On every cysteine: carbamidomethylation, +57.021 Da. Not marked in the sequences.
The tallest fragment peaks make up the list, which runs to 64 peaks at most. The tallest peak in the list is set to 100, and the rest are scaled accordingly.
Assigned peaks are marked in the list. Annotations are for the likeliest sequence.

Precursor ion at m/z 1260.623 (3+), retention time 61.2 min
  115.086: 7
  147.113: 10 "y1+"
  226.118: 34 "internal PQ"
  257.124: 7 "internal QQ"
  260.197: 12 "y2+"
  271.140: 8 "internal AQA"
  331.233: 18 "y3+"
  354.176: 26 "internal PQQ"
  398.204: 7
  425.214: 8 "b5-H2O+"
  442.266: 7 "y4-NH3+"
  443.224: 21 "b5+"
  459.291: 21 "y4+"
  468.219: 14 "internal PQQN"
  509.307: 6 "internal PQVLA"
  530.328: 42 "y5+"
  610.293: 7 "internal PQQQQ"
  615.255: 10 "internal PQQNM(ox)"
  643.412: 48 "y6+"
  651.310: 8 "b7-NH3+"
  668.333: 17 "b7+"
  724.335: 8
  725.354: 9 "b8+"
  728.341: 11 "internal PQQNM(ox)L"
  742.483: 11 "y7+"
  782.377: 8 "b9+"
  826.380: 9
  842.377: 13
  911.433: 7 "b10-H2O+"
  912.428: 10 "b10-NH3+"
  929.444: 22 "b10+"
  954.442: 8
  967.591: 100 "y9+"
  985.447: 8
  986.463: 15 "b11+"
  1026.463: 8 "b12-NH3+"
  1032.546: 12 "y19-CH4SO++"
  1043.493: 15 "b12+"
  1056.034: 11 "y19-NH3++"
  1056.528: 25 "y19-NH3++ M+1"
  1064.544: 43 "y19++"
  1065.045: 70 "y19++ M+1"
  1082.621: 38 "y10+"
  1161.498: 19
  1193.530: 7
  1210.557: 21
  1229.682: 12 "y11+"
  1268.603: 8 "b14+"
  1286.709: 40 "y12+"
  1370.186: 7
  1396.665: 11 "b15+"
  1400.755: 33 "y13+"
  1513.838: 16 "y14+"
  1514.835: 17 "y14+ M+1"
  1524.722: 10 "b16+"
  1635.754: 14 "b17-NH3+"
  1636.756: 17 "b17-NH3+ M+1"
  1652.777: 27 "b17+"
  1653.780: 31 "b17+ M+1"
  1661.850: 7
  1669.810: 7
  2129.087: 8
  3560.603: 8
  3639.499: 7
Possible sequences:
1. LAGSNPQGGFGGPQQQQPQQNM(ox)LNGFDPQVLAQALK (99%)
Modifications: oxidation on M22
Formula: C163H255N49O53S
Calculated mass: 3778.8486 Da
Intensity explained: 87%
Cleavages seen: 24 of 35
Measured neutral mass: 3778.847 Da
Order not fixed by the main ion series: L1-N5, P6-Q7, P13-Q14, P18-M22, P28-Q29

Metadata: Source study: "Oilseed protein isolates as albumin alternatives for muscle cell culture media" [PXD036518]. The sample: organism: Brassica napus; material: rapeseed protein isolate; extract: alkaline extraction, acid precipitation, soluble at pH 7.2, ultrafiltration 3 kDa. The peptides result from digestion with trypsin. The instrument was Orbitrap Exploris 480, and the fragmentation method was HCD.